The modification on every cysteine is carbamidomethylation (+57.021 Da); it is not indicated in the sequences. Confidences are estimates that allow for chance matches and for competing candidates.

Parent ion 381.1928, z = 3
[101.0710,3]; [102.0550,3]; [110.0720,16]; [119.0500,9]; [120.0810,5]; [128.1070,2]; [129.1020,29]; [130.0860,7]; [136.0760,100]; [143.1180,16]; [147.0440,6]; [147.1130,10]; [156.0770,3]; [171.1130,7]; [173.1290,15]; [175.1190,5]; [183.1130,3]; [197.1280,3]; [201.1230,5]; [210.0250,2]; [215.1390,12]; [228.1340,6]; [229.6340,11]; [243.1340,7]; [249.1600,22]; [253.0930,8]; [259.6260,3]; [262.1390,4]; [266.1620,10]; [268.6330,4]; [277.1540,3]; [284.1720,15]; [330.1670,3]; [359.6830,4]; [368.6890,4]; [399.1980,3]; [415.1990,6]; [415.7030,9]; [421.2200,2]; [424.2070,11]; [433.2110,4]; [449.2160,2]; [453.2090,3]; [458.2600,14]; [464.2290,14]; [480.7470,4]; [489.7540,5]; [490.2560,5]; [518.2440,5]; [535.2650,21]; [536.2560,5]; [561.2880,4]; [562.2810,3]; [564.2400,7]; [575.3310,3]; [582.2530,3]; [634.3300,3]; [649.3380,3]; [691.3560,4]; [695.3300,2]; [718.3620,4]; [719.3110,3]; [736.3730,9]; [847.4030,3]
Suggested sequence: YLESLHDHK (99%)
Modifications: none
Precursor error: +0.2 ppm
Explained intensity: 65%
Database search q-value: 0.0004
Protein: Thioredoxin reductase (trxB, A0AAW9D5E2)
Protein positions: 312-320
Measured neutral mass: 1140.557 Da
Ions assigned:
imm E	102.0550
imm H	110.0720
y1-H2O	129.1020
y1-NH3	130.0860
imm Y	136.0760
y1	147.1130
int(SL-CO)	173.1290
int(SL-H2O)	183.1130
int(SL)	201.1230
int(LE-CO)	215.1390
int(LE)	243.1340
a2	249.1600
int(HD)	253.0930
y4-H2O++	259.6260
y2-H2O	266.1620
y4++	268.6330
b2	277.1540
y2	284.1720
int(LES)	330.1670
y6-H2O++	359.6830
y6++	368.6890
y3	399.1980
y7-H2O++	424.2070
y7++	433.2110
int(SLHD)	453.2090
y8-H2O++	480.7470
y8++	489.7540
y8++ isotope	490.2560
y4-H2O	518.2440
y4	536.2560
y5	649.3380
y6-H2O	718.3620
y6	736.3730
y7-H2O	847.4030

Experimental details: Species in the dataset: Homo sapiens and Burkholderia thailandensis. Peptides were generated by digestion with trypsin. Source instrument: Q Exactive.